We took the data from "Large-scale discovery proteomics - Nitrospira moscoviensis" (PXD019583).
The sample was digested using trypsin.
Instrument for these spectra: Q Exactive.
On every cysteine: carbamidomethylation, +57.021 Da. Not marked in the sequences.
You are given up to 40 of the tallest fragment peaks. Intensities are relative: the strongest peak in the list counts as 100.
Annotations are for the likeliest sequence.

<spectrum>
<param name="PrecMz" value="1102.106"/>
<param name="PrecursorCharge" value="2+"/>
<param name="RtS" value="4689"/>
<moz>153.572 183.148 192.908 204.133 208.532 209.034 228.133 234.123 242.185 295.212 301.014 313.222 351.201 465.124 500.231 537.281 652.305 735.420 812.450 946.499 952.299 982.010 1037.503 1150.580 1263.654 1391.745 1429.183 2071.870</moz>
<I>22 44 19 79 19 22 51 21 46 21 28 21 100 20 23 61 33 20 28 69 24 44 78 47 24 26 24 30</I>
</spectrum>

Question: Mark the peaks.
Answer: {"204.13": "y2 +GK", "351.20": "y3 +F", "537.28": "y4 +W", "652.31": "y5 +D", "1037.50": "y9", "1150.58": "y10 +I", "1263.65": "y11 +L", "1391.75": "y12 +K", "242.19": "b2 +IK", "313.22": "b3 +A", "812.45": "b8", "295.21": "b3-H2O", "500.23": "int PISSD"}

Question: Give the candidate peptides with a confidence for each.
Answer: {"IKAPISSDKLIGQTVDWFGK": "99%"}

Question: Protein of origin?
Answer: Plastocyanin-like domain-containing protein (NITMOv2_3660, A0A0K2GHG0), residues 559 to 578.